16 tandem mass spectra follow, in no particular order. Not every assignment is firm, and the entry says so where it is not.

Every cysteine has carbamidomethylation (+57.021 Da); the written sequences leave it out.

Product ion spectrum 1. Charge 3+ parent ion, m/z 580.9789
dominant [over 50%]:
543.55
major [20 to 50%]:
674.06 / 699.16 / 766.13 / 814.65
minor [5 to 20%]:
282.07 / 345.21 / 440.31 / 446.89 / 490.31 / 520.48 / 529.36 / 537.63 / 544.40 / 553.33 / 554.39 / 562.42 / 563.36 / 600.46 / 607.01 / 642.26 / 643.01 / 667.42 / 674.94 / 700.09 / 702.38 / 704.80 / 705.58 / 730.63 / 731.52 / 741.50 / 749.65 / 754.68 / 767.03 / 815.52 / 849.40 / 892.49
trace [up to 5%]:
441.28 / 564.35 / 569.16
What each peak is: 554.39 = y4 | 667.42 = y5 | 892.49 = y7 | 446.89 = y7++ | 520.48 = y8++ | 600.46 = y9++ | 674.06 = y10++ | 730.63 = y11++ | 766.13 = y12++ | 814.65 = y13++ | 543.55 = y13+++ | 282.07 = b3 | 702.38 = b6 | 849.40 = b7
Best match: LPALFCFPQILQ(deam)HR (0.90)
Intensity explained: 57%

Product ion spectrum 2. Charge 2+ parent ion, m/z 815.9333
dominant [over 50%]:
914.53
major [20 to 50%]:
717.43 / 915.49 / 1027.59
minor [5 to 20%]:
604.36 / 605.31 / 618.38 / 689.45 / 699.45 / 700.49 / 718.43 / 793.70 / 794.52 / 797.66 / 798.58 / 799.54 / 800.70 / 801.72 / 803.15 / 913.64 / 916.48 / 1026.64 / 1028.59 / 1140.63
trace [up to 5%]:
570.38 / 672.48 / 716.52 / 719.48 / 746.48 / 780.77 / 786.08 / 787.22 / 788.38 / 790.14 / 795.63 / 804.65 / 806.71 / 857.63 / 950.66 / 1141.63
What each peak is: 605.31 = y5 | 718.43 = y6 | 914.53 = y8 | 1027.59 = y9 | 1140.63 = y10 | 604.36 = b5 | 717.43 = b6 | 913.64 = b8 | 1026.64 = b9 | 1141.63 = b10 | 699.45 = b6-H2O | 689.45 = a6 | 719.48 = y6 M+1 | 915.49 = y8 M+1 | 1028.59 = y9 M+1
Best match: FVN(deam)ELLPVIDSLDR (0.85) or something unlisted (0.15)
Intensity explained: 66%

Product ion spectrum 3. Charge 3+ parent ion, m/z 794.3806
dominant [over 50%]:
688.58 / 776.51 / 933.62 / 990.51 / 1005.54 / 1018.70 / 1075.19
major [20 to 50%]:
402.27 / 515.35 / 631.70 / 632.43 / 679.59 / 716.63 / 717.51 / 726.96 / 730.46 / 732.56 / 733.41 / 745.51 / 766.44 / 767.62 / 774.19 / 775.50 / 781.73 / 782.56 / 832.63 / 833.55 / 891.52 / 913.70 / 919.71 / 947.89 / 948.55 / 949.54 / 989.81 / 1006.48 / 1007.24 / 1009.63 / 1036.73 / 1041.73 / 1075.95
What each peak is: 402.27 = y4 | 515.35 = y5 | 776.51 = y7 | 891.52 = y8 | 948.55 = y9 | 1005.54 = y10 | 730.46 = y14++ | 631.70 = b12++ | 688.58 = b13++ | 745.51 = b15++ | 933.62 = b18++ | 989.81 = b19++ | 1018.70 = b20++ | 1075.19 = b21++ | 679.59 = b13-H2O++ | 1009.63 = y20++ or b20-H2O++ | 949.54 = y9 M+1 | 1006.48 = y10 M+1
Best match: NTM(ox)DN(deam)GATVLDILGGDNFIGLGR at M+1 (0.85) or something unlisted (0.15)
Intensity explained: 59%

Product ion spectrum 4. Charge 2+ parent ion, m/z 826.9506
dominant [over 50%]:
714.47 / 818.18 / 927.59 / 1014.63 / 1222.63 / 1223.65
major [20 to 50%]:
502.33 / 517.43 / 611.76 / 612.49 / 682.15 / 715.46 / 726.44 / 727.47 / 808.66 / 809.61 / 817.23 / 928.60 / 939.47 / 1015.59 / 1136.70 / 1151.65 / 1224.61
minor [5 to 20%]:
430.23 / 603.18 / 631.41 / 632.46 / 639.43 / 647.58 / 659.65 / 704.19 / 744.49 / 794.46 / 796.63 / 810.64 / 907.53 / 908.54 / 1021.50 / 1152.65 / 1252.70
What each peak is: 430.23 = y4 | 517.43 = y5 | 927.59 = y9 | 1014.63 = y10 | 1151.65 = y11 | 1252.70 = y12 | 502.33 = b4 | 639.43 = b5 | 726.44 = b6 | 1021.50 = b9 | 1136.70 = b10 | 612.49 = b11++ | 714.47 = y7-NH3 | 818.18 = parent-H2O++ | 715.46 = y7-NH3 M+1 | 727.47 = b6 M+1 | 928.60 = y9 M+1 | 1015.59 = y10 M+1 | 1152.65 = y11 M+1
Best match: (+26)-VFQTHSPVVDSIAVK (0.85) or something unlisted (0.15)
Intensity explained: 56%

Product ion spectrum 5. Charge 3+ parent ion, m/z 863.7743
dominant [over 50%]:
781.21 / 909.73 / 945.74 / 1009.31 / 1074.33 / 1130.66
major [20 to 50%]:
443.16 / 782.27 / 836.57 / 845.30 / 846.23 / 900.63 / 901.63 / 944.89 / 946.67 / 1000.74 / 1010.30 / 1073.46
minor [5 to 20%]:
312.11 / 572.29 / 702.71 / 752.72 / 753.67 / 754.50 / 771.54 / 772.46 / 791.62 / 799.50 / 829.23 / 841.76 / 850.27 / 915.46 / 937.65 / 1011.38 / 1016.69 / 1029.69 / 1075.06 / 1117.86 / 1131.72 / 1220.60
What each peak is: 702.71 = y12++ | 752.72 = y13++ | 781.21 = y14++ | 845.30 = y15++ | 909.73 = y16++ | 944.89 = y17++ | 1009.31 = y18++ | 1074.33 = y19++ | 1130.66 = y20++ | 443.16 = b4 | 572.29 = b5 | 1029.69 = b9 | 900.63 = y16-H2O++ | 312.11 = b3-H2O
Best match: DTLLEQ(deam)AEQGVDYFTIHAGVLLR (0.40) or DTLLEQAEQ(deam)GVDYFTIHAGVLLR (0.35) or DTLLEQAEQGVDYFTIHAGVLLR at M+1 (0.05) or something unlisted (0.20)

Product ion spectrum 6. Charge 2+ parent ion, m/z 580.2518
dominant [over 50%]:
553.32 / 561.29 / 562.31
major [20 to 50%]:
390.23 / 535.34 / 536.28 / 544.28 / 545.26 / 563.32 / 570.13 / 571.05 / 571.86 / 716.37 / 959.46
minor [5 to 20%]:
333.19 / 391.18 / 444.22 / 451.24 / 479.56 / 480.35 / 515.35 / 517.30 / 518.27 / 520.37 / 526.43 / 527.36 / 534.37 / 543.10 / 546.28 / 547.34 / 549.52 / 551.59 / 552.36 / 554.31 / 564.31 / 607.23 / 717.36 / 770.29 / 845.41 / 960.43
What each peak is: 333.19 = y3 | 390.23 = y4 | 553.32 = y5 | 716.37 = y6 | 845.41 = y7 | 959.46 = y8 | 480.35 = y8++ | 444.22 = b4 | 607.23 = b5 | 770.29 = b6 | 535.34 = y5-H2O | 571.05 = parent-H2O++ | 391.18 = y4 M+1 | 554.31 = y5 M+1 | 717.36 = y6 M+1 | 960.43 = y8 M+1
Best match: AENQ(deam)YYGTGR (0.90) or AEN(deam)QYYGTGR (0.10)
Intensity explained: 40%

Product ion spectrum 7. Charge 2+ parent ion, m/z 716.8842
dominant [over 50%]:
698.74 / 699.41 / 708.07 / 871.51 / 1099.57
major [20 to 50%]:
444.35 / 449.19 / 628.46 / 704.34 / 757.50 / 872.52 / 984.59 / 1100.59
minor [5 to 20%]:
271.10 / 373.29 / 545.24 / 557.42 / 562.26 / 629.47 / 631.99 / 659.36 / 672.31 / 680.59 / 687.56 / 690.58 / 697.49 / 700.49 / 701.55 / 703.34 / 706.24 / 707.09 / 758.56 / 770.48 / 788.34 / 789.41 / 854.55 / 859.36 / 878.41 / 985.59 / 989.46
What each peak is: 373.29 = y3 | 444.35 = y4 | 557.42 = y5 | 628.46 = y6 | 757.50 = y7 | 871.51 = y8 | 984.59 = y9 | 1099.57 = y10 | 631.99 = y11++ | 449.19 = b3 | 562.26 = b4 | 989.46 = b8 | 854.55 = y8-NH3 | 545.24 = b4-NH3 | 659.36 = b5-NH3 | 788.34 = b6-NH3 | 859.36 = b7-NH3 | 708.07 = parent-H2O++ | 629.47 = y6 M+1 | 758.56 = y7 M+1 | 872.52 = y8 M+1 | 985.59 = y9 M+1 | 1100.59 = y10 M+1
Best match: (ac)-QYDINEAIALLK (0.70) or something unlisted (0.30)

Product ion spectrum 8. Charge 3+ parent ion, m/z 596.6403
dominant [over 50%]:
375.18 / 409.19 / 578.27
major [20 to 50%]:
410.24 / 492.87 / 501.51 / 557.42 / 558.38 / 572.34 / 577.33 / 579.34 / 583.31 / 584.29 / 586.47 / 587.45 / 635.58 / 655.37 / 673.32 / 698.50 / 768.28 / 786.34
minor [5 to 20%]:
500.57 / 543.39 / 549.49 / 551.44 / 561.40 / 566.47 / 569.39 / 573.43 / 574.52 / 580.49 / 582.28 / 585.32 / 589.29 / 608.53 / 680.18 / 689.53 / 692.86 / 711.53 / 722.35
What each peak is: 501.51 = y8++ | 558.38 = y9++ | 572.34 = b5 | 673.32 = b6 | 698.50 = b13++ | 375.18 = y2-H2O | 655.37 = b6-H2O | 689.53 = b13-H2O++ | 786.34 = b7 or y13++
Best match: SEELLTLPANDVLW(diox)R (0.35) or something unlisted (0.65)

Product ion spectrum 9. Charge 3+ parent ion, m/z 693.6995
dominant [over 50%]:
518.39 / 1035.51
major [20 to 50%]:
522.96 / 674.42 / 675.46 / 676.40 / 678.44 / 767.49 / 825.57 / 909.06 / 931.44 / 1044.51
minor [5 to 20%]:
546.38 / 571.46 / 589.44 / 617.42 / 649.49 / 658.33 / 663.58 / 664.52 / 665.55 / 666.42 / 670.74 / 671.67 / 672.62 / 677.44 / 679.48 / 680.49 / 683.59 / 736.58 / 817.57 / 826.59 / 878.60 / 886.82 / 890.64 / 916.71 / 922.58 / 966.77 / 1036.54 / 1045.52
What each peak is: 678.44 = y5 | 825.57 = y6 | 1035.51 = y8 | 767.49 = y13++ | 909.06 = y16++ | 546.38 = b5 | 617.42 = b6 | 931.44 = b9 | 1044.51 = b10 | 522.96 = b10++ | 571.46 = b11++ | 518.39 = y8++ or a5 | 826.59 = y6 M+1 | 1036.54 = y8 M+1 | 1045.52 = b10 M+1
Best match: YVLAVAADQLPLFDE(me)LCK (0.30) or YVLAVAADQLPLFD(me)ELCK (0.10) or something unlisted (0.60)

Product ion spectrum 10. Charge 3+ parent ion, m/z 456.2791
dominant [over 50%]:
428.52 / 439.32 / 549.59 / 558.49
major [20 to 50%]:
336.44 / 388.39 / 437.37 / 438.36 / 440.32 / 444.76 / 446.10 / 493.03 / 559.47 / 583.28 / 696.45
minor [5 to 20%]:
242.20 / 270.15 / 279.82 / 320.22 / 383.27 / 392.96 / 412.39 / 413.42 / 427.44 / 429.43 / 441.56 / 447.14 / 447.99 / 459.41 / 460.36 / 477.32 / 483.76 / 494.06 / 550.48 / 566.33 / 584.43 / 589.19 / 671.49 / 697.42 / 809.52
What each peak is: 388.39 = y3 | 459.41 = y4 | 558.49 = y5 | 279.82 = y5++ | 671.49 = y6 | 336.44 = y6++ | 392.96 = y7++ | 428.52 = y8++ | 493.03 = y9++ | 549.59 = y10++ | 270.15 = b2 | 383.27 = b3 | 583.28 = b5 | 696.45 = b6 | 809.52 = b7 | 566.33 = b5-NH3 | 242.20 = a2 | 559.47 = y5 M+1 | 584.43 = b5 M+1 | 697.42 = b6 M+1
Best match: (+26)-ENLEALLVALKK (0.90)
Intensity explained: 60%

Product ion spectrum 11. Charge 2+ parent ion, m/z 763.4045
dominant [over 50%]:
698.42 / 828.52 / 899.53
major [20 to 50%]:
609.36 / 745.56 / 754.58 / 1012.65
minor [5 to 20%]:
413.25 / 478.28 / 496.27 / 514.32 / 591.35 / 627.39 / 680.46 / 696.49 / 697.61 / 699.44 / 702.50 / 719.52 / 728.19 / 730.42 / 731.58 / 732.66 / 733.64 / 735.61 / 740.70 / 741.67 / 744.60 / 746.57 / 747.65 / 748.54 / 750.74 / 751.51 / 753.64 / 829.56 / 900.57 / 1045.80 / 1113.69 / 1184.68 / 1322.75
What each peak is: 731.58 = y7 | 828.52 = y8 | 899.53 = y9 | 1012.65 = y10 | 1113.69 = y11 | 1184.68 = y12 | 413.25 = b4 | 627.39 = b6 | 698.42 = b7 | 1322.75 = b13 | 496.27 = b5-H2O | 609.36 = b6-H2O | 680.46 = b7-H2O | 514.32 = b5 or y5-NH3 | 754.58 = parent-H2O++ | 699.44 = b7 M+1 | 829.56 = y8 M+1 | 900.57 = y9 M+1
Best match: (+26)-EGEATLAPSLDLVGK (0.85) or something unlisted (0.15)
Intensity explained: 69%

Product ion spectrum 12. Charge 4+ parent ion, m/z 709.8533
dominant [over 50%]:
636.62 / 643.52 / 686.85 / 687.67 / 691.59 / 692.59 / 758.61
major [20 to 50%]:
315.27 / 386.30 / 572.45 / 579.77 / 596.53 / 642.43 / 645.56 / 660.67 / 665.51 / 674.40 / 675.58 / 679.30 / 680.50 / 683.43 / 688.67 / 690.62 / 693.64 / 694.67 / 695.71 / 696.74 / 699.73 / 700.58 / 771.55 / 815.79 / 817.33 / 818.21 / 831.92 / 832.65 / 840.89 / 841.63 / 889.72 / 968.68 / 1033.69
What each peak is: 315.27 = y3 | 386.30 = y4 | 572.45 = y6 | 643.52 = y7 | 771.55 = y9 | 687.67 = b7 | 636.62 = b13++ | 758.61 = b15++ | 889.72 = b17++ | 968.68 = b19++ | 831.92 = b16++ or y25+++ | 688.67 = b7 M+1
Best match: VSVGDKTETGALIMIFDSAEGAADAAPAK at M+1 (0.90)
Intensity explained: 36%

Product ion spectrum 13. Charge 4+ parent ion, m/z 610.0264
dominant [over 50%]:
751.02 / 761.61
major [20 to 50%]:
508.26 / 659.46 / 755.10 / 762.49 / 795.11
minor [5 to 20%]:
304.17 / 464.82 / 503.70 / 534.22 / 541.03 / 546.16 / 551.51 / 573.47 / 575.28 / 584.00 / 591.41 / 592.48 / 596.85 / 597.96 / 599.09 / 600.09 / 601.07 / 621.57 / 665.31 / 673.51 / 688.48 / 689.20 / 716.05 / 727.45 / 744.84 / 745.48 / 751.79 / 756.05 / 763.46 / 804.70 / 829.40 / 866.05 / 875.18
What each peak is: 573.47 = y9++ | 659.46 = y11++ | 716.05 = y12++ | 795.11 = y14++ | 875.18 = y15++ | 584.00 = y15+++ | 621.57 = y16+++ | 665.31 = y17+++ | 751.02 = y20+++ | 575.28 = b6 | 688.48 = b7 | 866.05 = y15-H2O++ | 551.51 = b11-H2O++
Best match: GEADAMICGTIGDYHEHFSVVK at M+1 (0.90)
Intensity explained: 37%

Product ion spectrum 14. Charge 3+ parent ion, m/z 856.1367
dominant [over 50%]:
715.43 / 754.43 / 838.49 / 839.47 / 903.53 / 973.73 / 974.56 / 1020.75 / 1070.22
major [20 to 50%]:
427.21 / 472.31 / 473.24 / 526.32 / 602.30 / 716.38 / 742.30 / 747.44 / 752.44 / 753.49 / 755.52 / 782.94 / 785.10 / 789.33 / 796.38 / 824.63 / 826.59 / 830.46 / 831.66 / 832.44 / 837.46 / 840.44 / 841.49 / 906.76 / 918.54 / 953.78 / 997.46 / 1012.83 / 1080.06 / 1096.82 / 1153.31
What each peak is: 473.24 = y4 | 602.30 = y5 | 715.43 = y6 | 903.53 = y8 | 974.56 = y9 | 785.10 = y15++ | 906.76 = y17++ | 1020.75 = y19++ | 1070.22 = y20++ | 427.21 = b4 | 526.32 = b5 | 754.43 = b7 | 997.46 = b9 | 796.38 = b15++ | 1096.82 = b21++ | 1153.31 = b22++ | 716.38 = y6 M+1 | 755.52 = b7 M+1
Best match: DVLVVDIDQPLEGVVASTIEVINK at M+1 (0.90)
Intensity explained: 51%

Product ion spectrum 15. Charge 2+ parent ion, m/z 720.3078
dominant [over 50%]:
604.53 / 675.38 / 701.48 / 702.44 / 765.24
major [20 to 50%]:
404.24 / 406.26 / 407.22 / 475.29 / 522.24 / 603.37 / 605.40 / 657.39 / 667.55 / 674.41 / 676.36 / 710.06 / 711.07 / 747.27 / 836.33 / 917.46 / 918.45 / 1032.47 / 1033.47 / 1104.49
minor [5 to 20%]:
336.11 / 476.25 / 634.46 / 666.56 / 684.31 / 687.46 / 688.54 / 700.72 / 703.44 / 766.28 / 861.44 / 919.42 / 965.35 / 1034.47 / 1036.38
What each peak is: 404.24 = y4 | 475.29 = y5 | 675.38 = y7 | 861.44 = y8 | 918.45 = y9 | 1033.47 = y10 | 1104.49 = y11 | 634.46 = y12++ | 336.11 = b3 | 407.22 = b4 | 522.24 = b5 | 765.24 = b7 | 836.33 = b8 | 965.35 = b9 | 1036.38 = b10 | 747.27 = b7-H2O | 476.25 = y5 M+1 | 676.36 = y7 M+1 | 766.28 = b7 M+1 | 919.42 = y9 M+1 | 1034.47 = y10 M+1
Best match: DGYADGWAQ(deam)AGTAR (0.99)
Intensity explained: 51%

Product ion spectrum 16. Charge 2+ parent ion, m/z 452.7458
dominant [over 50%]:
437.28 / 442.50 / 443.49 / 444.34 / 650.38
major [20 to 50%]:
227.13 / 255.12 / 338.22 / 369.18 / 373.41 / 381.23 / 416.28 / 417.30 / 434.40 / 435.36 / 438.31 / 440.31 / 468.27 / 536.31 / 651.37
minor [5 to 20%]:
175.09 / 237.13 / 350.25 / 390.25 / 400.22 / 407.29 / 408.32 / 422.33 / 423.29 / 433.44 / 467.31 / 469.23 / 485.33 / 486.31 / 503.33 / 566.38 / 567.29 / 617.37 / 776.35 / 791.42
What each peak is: 175.09 = y1 | 338.22 = y2 | 437.28 = y3 | 536.31 = y4 | 650.38 = y5 | 255.12 = b2 | 369.18 = b3 | 468.27 = b4 | 237.13 = b2-H2O | 227.13 = a2 | 440.31 = a4 | 438.31 = y3 M+1 | 469.23 = b4 M+1 | 651.37 = y5 M+1
Best match: (+26)-LDNVVYR (0.80) or something unlisted (0.20)

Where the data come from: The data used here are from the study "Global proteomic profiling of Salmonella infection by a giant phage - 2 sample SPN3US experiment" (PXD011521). Proteolytic enzyme: trypsin. Data were collected on LTQ Orbitrap Velos. Low-resolution MS/MS; allow 0.5 m/z on fragment masses.